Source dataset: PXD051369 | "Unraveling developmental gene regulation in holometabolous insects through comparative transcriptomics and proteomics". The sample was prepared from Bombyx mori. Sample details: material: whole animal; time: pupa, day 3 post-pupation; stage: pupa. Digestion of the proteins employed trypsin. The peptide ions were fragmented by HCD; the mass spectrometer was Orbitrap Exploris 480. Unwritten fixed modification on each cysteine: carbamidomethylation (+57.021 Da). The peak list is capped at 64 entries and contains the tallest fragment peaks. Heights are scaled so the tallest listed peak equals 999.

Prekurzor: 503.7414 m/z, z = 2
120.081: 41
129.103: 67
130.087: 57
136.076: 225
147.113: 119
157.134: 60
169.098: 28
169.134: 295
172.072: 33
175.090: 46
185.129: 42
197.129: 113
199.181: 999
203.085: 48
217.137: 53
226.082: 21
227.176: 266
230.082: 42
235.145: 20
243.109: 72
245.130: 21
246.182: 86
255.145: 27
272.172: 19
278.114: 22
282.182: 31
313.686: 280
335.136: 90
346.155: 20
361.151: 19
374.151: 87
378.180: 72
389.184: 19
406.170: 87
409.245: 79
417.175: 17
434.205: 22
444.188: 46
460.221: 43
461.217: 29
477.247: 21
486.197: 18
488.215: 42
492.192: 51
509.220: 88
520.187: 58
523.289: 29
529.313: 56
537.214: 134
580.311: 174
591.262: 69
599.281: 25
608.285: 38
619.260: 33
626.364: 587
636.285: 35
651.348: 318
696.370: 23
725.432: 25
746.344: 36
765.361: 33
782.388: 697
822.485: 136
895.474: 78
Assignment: YM[Oxidation]YWTVK [0.90]
Modifications: oxidation on M2 | Formula: C49H67N9O12S | Monoisotopic mass: 1005.4630 Da | Backbone bonds with an ion: 3 of 6 | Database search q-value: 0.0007 | Species: Bombyx mori | Measured neutral mass: 1005.468 Da
Annotated peaks: 147.113 is y1+, 246.182 is y2+, 696.370 is y5+, 129.103 is y1-H2O+, 130.087 is y1-NH3+, 136.076 is imm(Y)